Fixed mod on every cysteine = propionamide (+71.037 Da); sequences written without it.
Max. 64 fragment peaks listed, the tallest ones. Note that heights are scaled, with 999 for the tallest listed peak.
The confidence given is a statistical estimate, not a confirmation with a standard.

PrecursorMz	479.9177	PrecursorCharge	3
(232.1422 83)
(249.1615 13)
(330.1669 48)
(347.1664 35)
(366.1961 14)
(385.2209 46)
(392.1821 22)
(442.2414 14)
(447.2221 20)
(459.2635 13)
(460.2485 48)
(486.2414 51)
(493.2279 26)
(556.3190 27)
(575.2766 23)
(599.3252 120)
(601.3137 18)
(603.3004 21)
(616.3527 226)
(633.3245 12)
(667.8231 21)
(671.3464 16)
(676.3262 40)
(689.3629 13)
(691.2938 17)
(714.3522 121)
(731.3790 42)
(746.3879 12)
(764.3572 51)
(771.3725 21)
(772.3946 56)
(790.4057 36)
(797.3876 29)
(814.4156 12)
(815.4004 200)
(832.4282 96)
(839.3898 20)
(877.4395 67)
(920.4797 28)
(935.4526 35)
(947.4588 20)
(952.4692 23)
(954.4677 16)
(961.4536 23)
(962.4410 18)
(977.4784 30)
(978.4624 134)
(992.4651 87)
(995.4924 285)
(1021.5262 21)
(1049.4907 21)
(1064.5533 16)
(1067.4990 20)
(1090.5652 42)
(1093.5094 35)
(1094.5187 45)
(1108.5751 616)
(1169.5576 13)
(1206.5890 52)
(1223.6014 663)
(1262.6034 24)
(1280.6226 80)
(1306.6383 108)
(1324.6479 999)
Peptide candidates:
1. ITDLYTDLRDGR (99%)
Monoisotopic mass: 1436.7260 Da
Matched intensity: 79%
Protein match: Spectrin beta chain, non-erythrocytic 1 (SPTBN1, Q01082)
Location: 75-86
Neutral mass: 1436.731 Da
Order not fixed by the main ion series: L8-R9, G11-R12
Ions assigned:
y11	1324.65
y10	1223.60
y9	1108.58
y8	995.49
y5	616.35
y7-NH3	815.40
y8-NH3	978.46
y6-NH3	714.35
y5-NH3	599.33
y11-H2O	1306.64
y7	832.43
y2	232.14
b10	1206.59
y4-NH3	486.24
b3	330.17
int(DLR)	385.22
y6	731.38
y9-H2O	1090.57
y3	347.17
y8-H2O	977.48
int(TDLY)	493.23
int(DLY)	392.18
y10-H2O++	603.30
y6++	366.20
int(LRDG)	442.24
y7-H2O	814.42

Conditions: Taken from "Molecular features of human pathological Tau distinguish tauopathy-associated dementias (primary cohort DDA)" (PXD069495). Organism: Homo sapiens. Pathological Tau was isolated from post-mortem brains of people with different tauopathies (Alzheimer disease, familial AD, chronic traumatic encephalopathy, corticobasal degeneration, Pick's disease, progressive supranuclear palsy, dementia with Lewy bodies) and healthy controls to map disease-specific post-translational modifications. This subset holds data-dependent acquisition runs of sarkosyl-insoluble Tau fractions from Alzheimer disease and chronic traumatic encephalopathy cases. Conditions of this sample: material: cerebral cortex; clinical group: Alzheimer disease; extract: sarkosyl-insoluble fraction. Proteins were digested with trypsin. Note that the instrument was timsTOF Pro.